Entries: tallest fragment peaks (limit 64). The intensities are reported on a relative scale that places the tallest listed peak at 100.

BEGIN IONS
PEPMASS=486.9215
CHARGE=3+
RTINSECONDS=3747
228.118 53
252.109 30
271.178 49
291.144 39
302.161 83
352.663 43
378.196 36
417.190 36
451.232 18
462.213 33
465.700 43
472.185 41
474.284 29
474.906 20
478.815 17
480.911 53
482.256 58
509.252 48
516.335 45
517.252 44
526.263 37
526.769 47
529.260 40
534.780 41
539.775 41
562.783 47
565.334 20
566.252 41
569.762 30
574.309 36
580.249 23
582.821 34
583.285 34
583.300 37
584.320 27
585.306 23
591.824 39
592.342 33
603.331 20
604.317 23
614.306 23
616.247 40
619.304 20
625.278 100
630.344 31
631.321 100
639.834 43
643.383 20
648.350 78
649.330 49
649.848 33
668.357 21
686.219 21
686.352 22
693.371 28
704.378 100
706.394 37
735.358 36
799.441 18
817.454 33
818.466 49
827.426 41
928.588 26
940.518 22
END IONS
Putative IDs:
  YNLNHLTEWLR, very strong, 99%
Mods: none; Formula: C67H99N19O18; Precursor mass error: +0.8 ppm; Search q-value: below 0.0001; Neutral mass: 1457.743 Da; Order not fixed by the main ion series: N2-L3, N4-H5, W9-R11
Labelled peaks: 271.178 is y2-17, 302.161 is y4^2, 378.196 is b6^2, 474.284 is y3, 480.911 is prec-18^3, 526.263 is y8-17^2, 526.769 is y8-17^2 iso1, 534.780 is y8^2, 582.821 is y9-17^2, 585.306 is y4-18, 603.331 is y4, 625.278 is b5-17, 639.834 is y10-17^2, 648.350 is y10^2, 686.352 is y5-18, 704.378 is y5, 799.441 is y6-18, 817.454 is y6

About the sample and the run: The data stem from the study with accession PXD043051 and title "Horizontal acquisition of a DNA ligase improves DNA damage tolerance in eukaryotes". The analysed material came from Adineta vaga. Proteolysis: trypsin. Instrument: timsTOF Pro.